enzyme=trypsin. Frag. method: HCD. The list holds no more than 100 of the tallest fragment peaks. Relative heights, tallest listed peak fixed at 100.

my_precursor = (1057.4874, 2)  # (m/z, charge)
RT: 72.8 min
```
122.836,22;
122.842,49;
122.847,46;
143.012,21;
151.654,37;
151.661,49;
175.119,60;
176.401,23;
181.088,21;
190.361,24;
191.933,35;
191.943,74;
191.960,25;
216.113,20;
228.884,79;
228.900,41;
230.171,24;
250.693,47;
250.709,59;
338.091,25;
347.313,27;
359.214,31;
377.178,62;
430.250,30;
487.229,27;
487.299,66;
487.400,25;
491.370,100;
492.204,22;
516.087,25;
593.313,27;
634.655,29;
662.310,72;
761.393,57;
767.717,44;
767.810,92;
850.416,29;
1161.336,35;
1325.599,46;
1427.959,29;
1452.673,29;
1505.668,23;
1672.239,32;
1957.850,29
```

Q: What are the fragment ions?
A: y1 +R at 175.119; y3 +SD at 377.178; y4 +D at 492.204; y6 +AV at 662.310; b1 +[TMT6plex]-E at 359.214; b2 +A at 430.250; b3 +Y at 593.313; b5 +EQ at 850.416; b11 at 1452.673; cleaved tag at 230.171

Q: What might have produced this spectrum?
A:
1. [TMT6plex]-EAYEQSGLTEDAVDSDR, 99%

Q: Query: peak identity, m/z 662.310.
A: The peak at m/z 662.310 comes from y6, that is, the last 6 residues (AVDSDR), charge 1+.

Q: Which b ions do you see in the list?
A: b1, b2, b3, b5 and b11.

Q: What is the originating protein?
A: 3-oxoacyl-[acyl-carrier-protein] synthase 2 (fabF, A0AAP8LVY8), residues 88 to 104; the same sequence is also encoded elsewhere (other genes: 1).

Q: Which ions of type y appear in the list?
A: y1, y3, y4 and y6.